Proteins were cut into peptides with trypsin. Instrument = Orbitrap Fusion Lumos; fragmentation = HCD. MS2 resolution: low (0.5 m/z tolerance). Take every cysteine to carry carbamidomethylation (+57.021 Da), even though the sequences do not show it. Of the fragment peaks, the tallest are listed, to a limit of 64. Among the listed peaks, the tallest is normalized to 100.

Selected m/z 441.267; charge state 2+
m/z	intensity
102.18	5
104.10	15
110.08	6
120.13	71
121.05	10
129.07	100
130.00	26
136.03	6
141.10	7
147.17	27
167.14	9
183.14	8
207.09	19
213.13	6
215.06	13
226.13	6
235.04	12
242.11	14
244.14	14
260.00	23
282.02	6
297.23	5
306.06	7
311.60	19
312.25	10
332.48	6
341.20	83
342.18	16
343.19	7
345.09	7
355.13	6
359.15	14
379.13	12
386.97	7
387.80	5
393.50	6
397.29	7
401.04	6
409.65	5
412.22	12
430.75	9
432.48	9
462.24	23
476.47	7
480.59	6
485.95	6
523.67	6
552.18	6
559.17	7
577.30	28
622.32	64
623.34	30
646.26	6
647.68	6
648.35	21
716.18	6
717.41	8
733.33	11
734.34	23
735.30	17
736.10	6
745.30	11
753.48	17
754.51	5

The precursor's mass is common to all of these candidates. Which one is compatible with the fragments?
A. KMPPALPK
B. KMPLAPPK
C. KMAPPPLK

Answer: B
Matched b and y ions stand at 8 for A, 10 for B and 7 for C.

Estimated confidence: 0.99
Explained peaks: y1 at 147.17; y2 at 244.14; y3 at 341.20; y4 at 412.22; y6 at 622.32; y7 at 753.48; b2 at 260.00; y1-H2O at 129.07; y2-H2O at 226.13; b2-H2O at 242.11; b7-H2O at 717.41; precursor-H2O^2 at 432.48; imm. M at 104.10; y6 iso1 at 623.34; y7 iso1 at 754.51